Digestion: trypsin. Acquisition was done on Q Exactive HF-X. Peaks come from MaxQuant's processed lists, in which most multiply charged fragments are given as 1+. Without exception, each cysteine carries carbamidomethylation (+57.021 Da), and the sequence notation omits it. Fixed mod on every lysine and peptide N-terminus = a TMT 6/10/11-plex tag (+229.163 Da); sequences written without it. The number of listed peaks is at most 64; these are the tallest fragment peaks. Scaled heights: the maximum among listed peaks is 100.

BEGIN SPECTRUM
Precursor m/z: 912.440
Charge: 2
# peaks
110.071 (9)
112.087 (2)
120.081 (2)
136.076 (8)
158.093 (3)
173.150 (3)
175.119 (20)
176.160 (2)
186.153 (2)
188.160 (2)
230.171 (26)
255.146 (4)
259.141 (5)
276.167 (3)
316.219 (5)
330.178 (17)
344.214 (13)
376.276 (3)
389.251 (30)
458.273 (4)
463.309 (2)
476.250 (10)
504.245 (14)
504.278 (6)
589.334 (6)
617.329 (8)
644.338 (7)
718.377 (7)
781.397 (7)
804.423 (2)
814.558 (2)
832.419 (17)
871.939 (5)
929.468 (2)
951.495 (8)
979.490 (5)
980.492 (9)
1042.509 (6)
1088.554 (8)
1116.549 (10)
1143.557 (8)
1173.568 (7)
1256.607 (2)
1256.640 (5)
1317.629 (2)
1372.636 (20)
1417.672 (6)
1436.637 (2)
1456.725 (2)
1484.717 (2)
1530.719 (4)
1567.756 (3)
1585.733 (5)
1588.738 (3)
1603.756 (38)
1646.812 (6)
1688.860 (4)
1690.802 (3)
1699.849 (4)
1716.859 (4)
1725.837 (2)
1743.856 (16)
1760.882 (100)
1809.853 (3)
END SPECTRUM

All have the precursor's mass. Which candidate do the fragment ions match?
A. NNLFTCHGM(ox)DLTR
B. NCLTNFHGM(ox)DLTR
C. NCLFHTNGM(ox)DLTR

(B)
Matches (b and y ions) = 8 for A, 12 for B and 9 for C.

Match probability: 0.99
Annotated peaks: 175.119 (y_1); 276.167 (y_2); 389.251 (y_3); 504.278 (y_4); 344.214 (b_1); 504.245 (b_2); 617.329 (b_3); 718.377 (b_4); 832.419 (b_5); 979.490 (b_6); 1116.549 (b_7); 1173.568 (b_8); 158.093 (y_1-NH3); 259.141 (y_2-NH3); 644.338 (y_6-CH4SO); 781.397 (y_7-CH4SO); 1042.509 (y_9-CH4SO); 1143.557 (y_10-CH4SO); 1256.640 (y_11-CH4SO); 1256.607 (b_9-CH4SO); 1484.717 (b_11-CH4SO); 1530.719 (b_11-H2O); 316.219 (a_1); 476.250 (a_2); 589.334 (a_3); 804.423 (a_5); 951.495 (a_6); 1088.554 (a_7); 110.071 (imm(H)); 112.087 (imm(R-NH3)); 120.081 (imm(F)); 230.171 (tag ion)